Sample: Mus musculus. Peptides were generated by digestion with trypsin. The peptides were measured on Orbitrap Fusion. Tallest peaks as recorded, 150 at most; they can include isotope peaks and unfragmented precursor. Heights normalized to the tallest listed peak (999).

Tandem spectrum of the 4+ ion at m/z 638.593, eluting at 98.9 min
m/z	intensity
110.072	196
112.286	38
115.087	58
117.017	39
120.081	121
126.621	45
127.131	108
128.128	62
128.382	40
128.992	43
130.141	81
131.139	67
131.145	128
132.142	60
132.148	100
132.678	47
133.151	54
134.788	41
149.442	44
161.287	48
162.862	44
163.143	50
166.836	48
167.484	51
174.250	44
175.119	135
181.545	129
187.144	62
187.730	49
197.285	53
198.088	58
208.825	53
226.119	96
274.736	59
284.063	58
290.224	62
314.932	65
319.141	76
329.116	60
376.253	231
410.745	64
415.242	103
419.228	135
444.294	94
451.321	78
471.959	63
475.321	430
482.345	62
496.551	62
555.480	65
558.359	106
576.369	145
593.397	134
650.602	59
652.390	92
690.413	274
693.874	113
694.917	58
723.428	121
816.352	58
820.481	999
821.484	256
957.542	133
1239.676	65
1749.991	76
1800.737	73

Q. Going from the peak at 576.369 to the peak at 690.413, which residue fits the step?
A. The residue matching the gap of 114.044 is asparagine (N), residue mass 114.043.

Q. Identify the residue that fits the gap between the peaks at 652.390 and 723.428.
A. Gap: 71.038 | Match: alanine (A) | Residue mass: 71.037

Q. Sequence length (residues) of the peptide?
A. It contains 21 residues.

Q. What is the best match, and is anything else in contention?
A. [TMTpro]-AVTNM[Oxidation]TLNFGPQHPAAHGVLR 99%

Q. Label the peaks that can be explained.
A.
- imm H, 110.072
- imm F, 120.081
- reporter ion, 127.131
- reporter ion, 128.128
- reporter ion, 130.141
- reporter ion, 131.139
- reporter ion, 131.145
- reporter ion, 132.142
- reporter ion, 132.148
- reporter ion, 133.151
- y1, 175.119
- internal PQ, 226.119
- internal NFG, 319.141
- b1, 376.253
- y8++, 410.745
- y4, 444.294
- b2, 475.321
- b3-H2O, 558.359
- b3, 576.369
- y6, 652.390
- b4, 690.413
- y13++, 693.874
- y7, 723.428
- y8, 820.481
- y8 iso1, 821.484
- y9, 957.542
- y12, 1239.676

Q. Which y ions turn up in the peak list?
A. y1, y4, y6, y7, y8, y9, y12 and y13.

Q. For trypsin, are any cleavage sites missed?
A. The peptide contains none.

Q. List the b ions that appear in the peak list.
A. b1, b2, b3 and b4.